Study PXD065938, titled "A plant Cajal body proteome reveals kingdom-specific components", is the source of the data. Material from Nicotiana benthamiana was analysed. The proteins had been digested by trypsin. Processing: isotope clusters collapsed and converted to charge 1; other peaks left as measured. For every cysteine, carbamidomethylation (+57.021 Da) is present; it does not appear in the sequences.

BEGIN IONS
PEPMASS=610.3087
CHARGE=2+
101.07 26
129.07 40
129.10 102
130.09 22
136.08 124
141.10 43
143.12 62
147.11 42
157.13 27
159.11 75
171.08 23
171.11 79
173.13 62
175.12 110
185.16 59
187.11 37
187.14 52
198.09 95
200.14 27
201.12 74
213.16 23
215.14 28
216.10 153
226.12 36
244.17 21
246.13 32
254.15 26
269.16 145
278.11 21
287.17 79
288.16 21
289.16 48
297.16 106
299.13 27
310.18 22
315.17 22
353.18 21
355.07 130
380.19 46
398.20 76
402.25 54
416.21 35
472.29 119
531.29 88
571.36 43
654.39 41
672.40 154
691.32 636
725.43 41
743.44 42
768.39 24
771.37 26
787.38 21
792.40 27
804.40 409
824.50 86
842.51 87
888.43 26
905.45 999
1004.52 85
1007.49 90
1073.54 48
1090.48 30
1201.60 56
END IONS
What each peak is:
| m/z | ion |
|---|---|
| 101.07 | a2 |
| 129.07 | b2 |
| 159.11 | int(SV-CO) |
| 173.13 | int(VT-CO) |
| 175.12 | y1 |
| 187.11 | int(SV) |
| 187.14 | int(TI-CO) |
| 198.09 | b3-H2O |
| 201.12 | int(VT) |
| 215.14 | int(TI) |
| 216.10 | b3 |
| 287.17 | a4 |
| 288.16 | int(SVT) |
| 289.16 | y2 |
| 297.16 | b4-H2O |
| 315.17 | b4 |
| 398.20 | b5-H2O |
| 402.25 | y3 |
| 416.21 | b5 |
| 531.29 | y4 |
| 691.32 | y5 |
| 787.38 | y6-NH3 |
| 804.40 | y6 |
| 888.43 | y7-NH3 |
| 905.45 | y7 |
| 1004.52 | y8 |
| 1073.54 | y9-H2O |
Putative peptide: AGSVTICEINR
Match confidence: 0.99
Not ruled out: none found
PTMs: only the fixed ones; Monoisotopic mass: 1218.6027 Da; Share of listed intensity explained: 63%; Bond coverage: 9 of 10; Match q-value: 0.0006; Order not shown by the fragments: A1-G2